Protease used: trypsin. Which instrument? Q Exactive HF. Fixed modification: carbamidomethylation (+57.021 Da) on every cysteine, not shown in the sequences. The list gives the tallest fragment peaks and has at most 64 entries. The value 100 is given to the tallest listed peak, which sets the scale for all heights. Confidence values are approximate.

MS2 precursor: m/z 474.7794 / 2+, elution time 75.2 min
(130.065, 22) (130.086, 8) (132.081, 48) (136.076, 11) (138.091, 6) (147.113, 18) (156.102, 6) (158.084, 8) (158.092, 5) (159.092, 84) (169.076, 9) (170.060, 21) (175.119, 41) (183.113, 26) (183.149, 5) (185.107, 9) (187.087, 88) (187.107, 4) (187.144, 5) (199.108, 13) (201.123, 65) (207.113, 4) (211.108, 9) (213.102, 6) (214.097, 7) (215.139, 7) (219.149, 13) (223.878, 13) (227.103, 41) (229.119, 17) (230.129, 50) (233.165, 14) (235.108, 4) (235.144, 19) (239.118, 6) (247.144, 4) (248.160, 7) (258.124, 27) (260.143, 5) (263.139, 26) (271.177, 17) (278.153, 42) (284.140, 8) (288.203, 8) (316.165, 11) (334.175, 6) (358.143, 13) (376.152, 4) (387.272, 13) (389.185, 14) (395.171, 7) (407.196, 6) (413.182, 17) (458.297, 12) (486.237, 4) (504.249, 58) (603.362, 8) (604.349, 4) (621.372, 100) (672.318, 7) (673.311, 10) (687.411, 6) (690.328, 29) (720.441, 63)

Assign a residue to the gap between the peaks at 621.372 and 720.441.
The step is 99.069; valine (V) has residue mass 99.068 and matches it.

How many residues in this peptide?
8 amino acid residues.

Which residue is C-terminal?
Arginine, i.e. R.

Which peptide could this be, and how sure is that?
EVVFSVLR
Confidence: 0.99
Also possible: none close

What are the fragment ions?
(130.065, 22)[none] (130.086, 8)[none] (132.081, 48)[none] (136.076, 11)[none] (138.091, 6)[none] (147.113, 18)[none] (156.102, 6)[none] (158.084, 8)[none] (158.092, 5)[y1-NH3+] (159.092, 84)[none] (169.076, 9)[none] (170.060, 21)[none] (175.119, 41)[y1+] (183.113, 26)[none] (183.149, 5)[none] (185.107, 9)[none] (187.087, 88)[none] (187.107, 4)[none] (187.144, 5)[none] (199.108, 13)[none] (201.123, 65)[a2+] (207.113, 4)[none] (211.108, 9)[b2-H2O+] (213.102, 6)[none] (214.097, 7)[none] (215.139, 7)[none] (219.149, 13)[none] (223.878, 13)[none] (227.103, 41)[none] (229.119, 17)[b2+] (230.129, 50)[none] (233.165, 14)[none] (235.108, 4)[none] (235.144, 19)[none] (239.118, 6)[none] (247.144, 4)[none] (248.160, 7)[none] (258.124, 27)[none] (260.143, 5)[none] (263.139, 26)[none] (271.177, 17)[y2-NH3+] (278.153, 42)[none] (284.140, 8)[none] (288.203, 8)[y2+] (316.165, 11)[int(VFS-H2O)] (334.175, 6)[int(VFS)] (358.143, 13)[none] (376.152, 4)[none] (387.272, 13)[y3+] (389.185, 14)[none] (395.171, 7)[none] (407.196, 6)[none] (413.182, 17)[none] (458.297, 12)[none] (486.237, 4)[none] (504.249, 58)[none] (603.362, 8)[y5-H2O+] (604.349, 4)[y5-NH3+] (621.372, 100)[y5+] (672.318, 7)[none] (673.311, 10)[none] (687.411, 6)[none] (690.328, 29)[none] (720.441, 63)[y6+]

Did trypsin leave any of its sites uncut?
The peptide contains none.

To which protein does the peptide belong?
Protein fluG (KK1_006408, A0A151U3F1), residues 343 to 350 (shared; other genes: 1).

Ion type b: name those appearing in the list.
b2.